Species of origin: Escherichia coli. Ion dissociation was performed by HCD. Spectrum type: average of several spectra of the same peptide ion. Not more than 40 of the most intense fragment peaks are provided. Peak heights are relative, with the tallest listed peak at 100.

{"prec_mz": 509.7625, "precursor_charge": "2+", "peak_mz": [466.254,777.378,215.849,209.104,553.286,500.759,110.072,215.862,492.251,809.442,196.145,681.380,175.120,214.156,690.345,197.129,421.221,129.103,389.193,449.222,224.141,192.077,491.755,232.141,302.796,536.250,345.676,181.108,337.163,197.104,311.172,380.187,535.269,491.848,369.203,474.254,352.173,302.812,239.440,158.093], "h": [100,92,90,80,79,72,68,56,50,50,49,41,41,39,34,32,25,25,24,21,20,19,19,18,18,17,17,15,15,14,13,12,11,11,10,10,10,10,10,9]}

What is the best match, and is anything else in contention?
QLSHSPHGR - 99%

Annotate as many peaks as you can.
  777.38 y7
  500.76 prec-H2O 2+
  110.07 imm. H
  175.12 y1
  214.16 a2
  690.35 y6
  389.19 y7 2+
  224.14 b2-H2O
  232.14 y2
  536.25 b5-NH3
  345.68 y6 2+
  337.16 y6-NH3 2+
  311.17 b3-H2O
  380.19 y7-H2O 2+
  535.27 b5-H2O
  369.20 y3
  352.17 y3-NH3
  158.09 y1-NH3

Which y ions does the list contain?
y1, y2, y3, y6 and y7.

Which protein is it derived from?
UPF0053 inner membrane protein YfjD (yfjD, P37908), residues 229 to 237.